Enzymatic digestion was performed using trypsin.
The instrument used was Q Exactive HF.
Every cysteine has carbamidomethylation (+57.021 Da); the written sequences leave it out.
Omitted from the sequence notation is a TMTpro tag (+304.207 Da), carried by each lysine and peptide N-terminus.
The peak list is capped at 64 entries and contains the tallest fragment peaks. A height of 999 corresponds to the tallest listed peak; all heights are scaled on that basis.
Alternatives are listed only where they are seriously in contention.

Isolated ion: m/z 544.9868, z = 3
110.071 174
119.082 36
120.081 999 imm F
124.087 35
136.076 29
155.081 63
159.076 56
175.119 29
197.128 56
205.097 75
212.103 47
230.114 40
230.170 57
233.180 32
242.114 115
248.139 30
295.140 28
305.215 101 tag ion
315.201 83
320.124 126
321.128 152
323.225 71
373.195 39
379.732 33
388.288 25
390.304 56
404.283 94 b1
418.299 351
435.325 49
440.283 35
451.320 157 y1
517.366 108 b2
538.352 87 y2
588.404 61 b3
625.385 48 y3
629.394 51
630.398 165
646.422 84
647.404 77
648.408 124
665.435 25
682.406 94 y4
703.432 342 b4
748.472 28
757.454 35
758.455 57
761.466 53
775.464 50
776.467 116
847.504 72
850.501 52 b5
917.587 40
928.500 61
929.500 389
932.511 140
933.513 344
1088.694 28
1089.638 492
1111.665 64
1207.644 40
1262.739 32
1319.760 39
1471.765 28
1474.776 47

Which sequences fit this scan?
VIADFTGSSK (prob. 99%)

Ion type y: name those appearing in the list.
y1, y2, y3 and y4.

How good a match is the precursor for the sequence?
The error is +0.4 ppm relative to the theoretical m/z of 544.9866.

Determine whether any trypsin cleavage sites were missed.
None were missed.